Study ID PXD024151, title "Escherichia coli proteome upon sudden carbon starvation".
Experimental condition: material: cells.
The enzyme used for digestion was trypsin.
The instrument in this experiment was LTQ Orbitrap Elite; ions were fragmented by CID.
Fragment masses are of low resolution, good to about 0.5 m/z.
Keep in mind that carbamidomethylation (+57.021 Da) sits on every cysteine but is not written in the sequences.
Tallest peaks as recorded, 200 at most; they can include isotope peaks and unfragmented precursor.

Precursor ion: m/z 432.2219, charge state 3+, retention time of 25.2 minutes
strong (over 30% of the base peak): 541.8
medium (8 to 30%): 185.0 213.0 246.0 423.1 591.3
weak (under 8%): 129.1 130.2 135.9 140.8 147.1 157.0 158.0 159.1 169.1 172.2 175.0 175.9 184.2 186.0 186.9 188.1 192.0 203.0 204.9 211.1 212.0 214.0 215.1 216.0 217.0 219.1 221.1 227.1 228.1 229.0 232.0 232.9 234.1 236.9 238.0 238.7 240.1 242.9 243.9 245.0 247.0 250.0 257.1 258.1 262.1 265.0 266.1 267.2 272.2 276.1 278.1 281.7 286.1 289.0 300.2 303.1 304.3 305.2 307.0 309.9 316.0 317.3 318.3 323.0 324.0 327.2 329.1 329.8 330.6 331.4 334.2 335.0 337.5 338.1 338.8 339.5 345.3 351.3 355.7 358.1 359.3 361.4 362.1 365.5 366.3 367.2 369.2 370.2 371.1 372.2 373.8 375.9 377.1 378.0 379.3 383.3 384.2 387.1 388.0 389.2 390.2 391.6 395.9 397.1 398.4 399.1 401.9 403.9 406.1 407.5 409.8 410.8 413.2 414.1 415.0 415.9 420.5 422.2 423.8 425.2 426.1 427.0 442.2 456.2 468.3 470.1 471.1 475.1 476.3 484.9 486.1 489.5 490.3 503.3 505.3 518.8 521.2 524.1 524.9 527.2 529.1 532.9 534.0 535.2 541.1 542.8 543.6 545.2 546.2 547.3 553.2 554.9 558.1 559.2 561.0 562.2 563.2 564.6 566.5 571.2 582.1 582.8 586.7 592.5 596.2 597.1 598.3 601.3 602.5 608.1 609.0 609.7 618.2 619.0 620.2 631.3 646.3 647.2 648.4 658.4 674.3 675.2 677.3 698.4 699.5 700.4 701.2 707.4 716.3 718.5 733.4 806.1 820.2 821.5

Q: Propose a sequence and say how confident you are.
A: IVNYKDSPACK
Confidence: almost certain, 99%
Lower-ranked matches: n/a

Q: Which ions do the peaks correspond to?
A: 475.1 = y4, 484.9 = y8^2, 541.8 = y9^2, 591.3 = y10^2, 213.0 = b2, 246.0 = b4^2, 532.9 = y9-H2O^2, 185.0 = a2

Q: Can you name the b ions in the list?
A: b2 and b4.